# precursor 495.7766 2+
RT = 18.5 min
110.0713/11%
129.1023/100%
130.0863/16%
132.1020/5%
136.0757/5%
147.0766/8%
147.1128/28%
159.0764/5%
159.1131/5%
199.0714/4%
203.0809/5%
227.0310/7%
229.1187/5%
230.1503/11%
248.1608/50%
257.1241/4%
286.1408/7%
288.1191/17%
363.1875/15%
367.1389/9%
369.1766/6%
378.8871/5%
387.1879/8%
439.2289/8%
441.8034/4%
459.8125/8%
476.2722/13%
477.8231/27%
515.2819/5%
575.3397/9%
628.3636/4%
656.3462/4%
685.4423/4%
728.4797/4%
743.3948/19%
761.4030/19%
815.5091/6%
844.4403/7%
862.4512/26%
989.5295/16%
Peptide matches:
1. KTGEVLDTK: 0.99
PTMs: none; Calculated mass: 989.5393 Da; Matched intensity: 70%; Bond coverage: 7 of 8; Measured neutral mass: 989.539 Da; Residues the ladder does not order: G3-E4
Assignments:
* 129.10 = y1-H2O
* 130.09 = y1-NH3
* 147.11 = y1
* 159.08 = int(TG)
* 229.12 = int(EV)
* 230.15 = b2
* 248.16 = y2
* 286.14 = int(GEV)
* 288.12 = int(TGE)
* 363.19 = y3
* 387.19 = int(TGEV)
* 476.27 = y4
* 515.28 = b5
* 575.34 = y5
* 628.36 = b6
* 743.39 = b7
* 761.40 = y7
* 844.44 = b8
* 862.45 = y8

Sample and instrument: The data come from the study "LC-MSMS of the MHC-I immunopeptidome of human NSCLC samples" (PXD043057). The origin of the sample is Homo sapiens. A protease was not used on the sample before the peptides were measured. MS/MS acquired on orbitrap.